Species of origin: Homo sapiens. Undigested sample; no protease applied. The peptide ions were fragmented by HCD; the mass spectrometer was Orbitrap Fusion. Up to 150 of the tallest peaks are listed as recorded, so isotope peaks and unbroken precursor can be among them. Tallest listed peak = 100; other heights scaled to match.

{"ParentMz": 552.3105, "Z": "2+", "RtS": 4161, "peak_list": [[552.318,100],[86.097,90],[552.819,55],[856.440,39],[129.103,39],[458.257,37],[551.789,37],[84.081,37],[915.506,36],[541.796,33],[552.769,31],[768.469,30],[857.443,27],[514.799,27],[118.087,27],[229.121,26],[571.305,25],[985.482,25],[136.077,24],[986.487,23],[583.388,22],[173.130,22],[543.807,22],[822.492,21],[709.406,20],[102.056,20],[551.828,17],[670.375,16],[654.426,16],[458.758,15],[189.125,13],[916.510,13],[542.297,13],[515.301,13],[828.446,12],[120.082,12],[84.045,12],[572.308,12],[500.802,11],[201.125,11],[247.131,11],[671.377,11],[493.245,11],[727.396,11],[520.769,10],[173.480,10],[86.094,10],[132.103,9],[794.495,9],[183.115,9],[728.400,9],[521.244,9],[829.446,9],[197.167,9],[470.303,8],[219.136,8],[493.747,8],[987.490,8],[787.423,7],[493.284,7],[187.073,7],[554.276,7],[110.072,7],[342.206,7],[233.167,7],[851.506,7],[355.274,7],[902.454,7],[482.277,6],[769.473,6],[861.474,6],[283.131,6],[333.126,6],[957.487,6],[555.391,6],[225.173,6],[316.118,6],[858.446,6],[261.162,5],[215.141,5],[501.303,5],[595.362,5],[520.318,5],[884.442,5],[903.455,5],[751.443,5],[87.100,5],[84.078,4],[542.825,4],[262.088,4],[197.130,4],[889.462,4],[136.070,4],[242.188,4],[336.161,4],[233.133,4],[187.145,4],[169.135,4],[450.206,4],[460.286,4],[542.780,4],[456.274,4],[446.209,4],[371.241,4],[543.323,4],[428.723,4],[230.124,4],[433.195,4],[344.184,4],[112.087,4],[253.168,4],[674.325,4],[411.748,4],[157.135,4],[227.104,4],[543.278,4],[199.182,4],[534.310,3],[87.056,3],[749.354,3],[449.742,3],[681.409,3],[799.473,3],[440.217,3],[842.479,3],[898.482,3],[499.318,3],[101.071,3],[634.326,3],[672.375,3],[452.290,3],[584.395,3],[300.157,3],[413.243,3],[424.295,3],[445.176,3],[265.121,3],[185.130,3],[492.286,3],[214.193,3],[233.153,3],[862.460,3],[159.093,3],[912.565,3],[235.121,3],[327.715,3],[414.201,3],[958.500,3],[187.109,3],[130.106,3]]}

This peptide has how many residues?
A total of 10 residues.

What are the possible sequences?
KILDIANM(+15.99)LG
P(correct): 99%
Competing matches: nothing close

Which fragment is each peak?
immonium K-NH3 84.081 | immonium L/I 86.097 | immonium N 87.056 | immonium L/I M+1 87.100 | y2 189.125 | a2 214.193 | b2 242.188 | internal-DIA 300.157 | b6++ 327.715 | internal-ANM(+15.99) 333.126 | y3 336.161 | internal-ILD 342.206 | b3 355.274 | internal-LDIA 413.243 | internal-DIAN 414.201 | internal-IANM(+15.99) 446.209 | b8-NH3++ 449.742 | y4 450.206 | b4-H2O 452.290 | b8++ 458.257 | b8++ M+1 458.758 | b4 470.303 | b9++ 514.799 | b9++ M+1 515.301 | prec-CH4SO++ 520.318 | y5 521.244 | prec-NH3++ 543.807 | prec++ 552.318 | prec++ M+1 552.819 | a5 555.391 | b5 583.388 | b5 M+1 584.395 | y6 634.326 | b6 654.426 | y7 749.354 | b7-NH3 751.443 | b7 768.469 | b7 M+1 769.473 | b8-CH4SO 851.506 | b8-NH3 898.482 | b8 915.506 | b8 M+1 916.510

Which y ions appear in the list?
y2, y3, y4, y5, y6 and y7.

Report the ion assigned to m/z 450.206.
For m/z 450.206, the assignment is y4: the last 4 residues (NMLG), charge 1+.

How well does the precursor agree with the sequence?
The m/z should be 552.3101 in theory, so the error is +0.7 ppm.

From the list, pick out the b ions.
b2, b3, b4, b5, b6, b7, b8 and b9.